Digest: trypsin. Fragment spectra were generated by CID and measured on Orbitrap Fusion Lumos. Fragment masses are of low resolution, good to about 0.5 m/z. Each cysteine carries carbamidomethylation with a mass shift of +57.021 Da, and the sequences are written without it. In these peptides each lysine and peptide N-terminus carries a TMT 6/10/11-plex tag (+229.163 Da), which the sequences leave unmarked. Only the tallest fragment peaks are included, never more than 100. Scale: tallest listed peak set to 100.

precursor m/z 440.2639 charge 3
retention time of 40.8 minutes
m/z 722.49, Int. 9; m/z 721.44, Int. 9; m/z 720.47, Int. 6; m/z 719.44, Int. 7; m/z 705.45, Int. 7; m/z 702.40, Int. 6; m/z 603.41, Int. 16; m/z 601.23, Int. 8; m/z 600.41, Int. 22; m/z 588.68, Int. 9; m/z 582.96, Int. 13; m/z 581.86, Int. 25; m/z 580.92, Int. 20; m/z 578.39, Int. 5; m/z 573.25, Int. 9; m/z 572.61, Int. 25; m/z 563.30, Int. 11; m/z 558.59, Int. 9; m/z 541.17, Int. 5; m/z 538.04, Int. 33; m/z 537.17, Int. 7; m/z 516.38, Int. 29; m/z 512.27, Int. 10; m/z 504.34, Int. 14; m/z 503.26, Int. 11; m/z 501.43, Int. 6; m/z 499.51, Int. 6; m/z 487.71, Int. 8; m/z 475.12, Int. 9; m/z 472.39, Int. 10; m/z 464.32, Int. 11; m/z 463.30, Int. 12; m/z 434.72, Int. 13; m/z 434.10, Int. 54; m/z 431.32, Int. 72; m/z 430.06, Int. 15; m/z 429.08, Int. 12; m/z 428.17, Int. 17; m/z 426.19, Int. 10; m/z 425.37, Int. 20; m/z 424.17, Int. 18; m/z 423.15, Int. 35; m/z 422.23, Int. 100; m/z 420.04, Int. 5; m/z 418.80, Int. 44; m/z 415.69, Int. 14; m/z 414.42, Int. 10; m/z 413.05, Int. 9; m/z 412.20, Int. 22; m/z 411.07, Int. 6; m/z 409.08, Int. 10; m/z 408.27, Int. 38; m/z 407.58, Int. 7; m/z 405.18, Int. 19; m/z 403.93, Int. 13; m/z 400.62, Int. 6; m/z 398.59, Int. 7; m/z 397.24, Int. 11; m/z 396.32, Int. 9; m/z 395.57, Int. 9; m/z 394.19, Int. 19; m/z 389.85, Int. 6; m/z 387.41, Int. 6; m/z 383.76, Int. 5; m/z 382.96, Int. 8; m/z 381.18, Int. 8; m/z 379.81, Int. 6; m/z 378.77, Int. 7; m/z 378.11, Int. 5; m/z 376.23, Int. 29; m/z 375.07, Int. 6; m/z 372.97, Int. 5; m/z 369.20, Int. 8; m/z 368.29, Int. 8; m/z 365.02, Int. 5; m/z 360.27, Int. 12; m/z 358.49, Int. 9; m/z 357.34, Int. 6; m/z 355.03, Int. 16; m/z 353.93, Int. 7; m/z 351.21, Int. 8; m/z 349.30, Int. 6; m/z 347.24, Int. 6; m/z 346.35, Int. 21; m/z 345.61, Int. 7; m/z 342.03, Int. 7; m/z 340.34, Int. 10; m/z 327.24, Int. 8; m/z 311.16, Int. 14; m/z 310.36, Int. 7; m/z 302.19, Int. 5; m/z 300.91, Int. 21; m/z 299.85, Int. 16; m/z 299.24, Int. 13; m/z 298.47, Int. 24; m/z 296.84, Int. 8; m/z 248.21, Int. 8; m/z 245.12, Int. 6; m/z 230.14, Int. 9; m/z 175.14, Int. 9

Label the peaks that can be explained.
175.14  y1+ +R
503.26  y5+
600.41  y6+ +P
300.91  y6++
719.44  b4+
516.38  b8++
601.23  y6+ M+1

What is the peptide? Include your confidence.
RYAVPSAGLR - probable

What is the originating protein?
DNA-dependent protein kinase catalytic subunit (PRKDC, P78527), residues 264 to 273.

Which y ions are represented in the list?
y1, y5 and y6.

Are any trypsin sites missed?
Number missed: 1, directly after R1.

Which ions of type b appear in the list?
b4 and b8.